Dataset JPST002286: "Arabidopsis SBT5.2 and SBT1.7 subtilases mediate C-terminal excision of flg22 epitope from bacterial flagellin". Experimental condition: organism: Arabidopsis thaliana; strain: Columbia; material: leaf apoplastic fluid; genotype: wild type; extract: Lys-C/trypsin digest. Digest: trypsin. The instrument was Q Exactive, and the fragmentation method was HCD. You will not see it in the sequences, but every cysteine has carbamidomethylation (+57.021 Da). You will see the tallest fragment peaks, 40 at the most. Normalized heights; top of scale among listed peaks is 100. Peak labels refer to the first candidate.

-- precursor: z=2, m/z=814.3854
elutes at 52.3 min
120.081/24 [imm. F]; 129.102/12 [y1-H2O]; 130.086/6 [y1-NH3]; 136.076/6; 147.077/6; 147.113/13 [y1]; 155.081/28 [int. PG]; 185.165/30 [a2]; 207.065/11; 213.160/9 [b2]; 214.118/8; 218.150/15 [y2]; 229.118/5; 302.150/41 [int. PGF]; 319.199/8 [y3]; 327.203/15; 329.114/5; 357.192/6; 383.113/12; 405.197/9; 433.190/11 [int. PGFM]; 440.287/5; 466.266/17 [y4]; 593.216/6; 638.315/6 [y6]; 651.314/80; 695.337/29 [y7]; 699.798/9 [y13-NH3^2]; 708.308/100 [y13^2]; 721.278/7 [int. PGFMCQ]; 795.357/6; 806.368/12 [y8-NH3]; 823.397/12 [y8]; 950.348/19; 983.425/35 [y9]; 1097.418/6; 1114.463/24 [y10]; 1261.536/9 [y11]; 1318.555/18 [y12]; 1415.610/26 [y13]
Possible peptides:
1. VIPGFMCQGGDFTAK [confident, 99%]
PTMs: only the fixed ones
Elemental formula: C72H110N18O21S2
Mass error: +1.7 ppm
Matched intensity: 71%
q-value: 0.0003
From protein: Peptidyl-prolyl cis-trans isomerase CYP18-4 (CYP18-4, Q42406)
Position in protein: 63-77
Observed mass: 1626.756 Da
Order not shown by the fragments: V1-I2, G10-D11